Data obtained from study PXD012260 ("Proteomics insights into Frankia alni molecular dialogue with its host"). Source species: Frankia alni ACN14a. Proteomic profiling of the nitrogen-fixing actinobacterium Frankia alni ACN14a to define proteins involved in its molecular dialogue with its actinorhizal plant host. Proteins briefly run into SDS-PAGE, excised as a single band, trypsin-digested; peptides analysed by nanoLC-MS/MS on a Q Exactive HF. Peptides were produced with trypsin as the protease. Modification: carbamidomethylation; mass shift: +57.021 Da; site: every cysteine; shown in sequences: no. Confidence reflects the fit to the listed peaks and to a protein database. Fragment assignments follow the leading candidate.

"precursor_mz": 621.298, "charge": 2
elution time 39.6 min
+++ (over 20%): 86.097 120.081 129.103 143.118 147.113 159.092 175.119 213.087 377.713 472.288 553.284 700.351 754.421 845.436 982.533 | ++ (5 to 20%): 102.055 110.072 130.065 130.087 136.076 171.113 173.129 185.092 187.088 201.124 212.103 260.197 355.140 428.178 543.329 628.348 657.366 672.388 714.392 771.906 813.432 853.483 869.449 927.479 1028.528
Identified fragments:
y1 +R 175.12
y4 +PLS 472.29
y5 +A 543.33
y6 +N 657.37
y7 +P 754.42
y7++ 377.71
y8 +D 869.45
b3-H2O 355.14
a1 102.06
int. LS-CO 173.13
int. DP-CO 185.09
int. LS 201.12
int. PN 212.10
int. DP 213.09
imm(L/I) 86.10
imm(W) 159.09
Peptide call: EGWDPNAPLSR
Confidence: 99%
Elemental formula: C54H80N16O18
Share of listed intensity explained: 51%
Backbone bonds with an ion: 6 of 10
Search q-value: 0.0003
Taxon: Frankia alni
Order taken from the database: E1-W3, P8-S10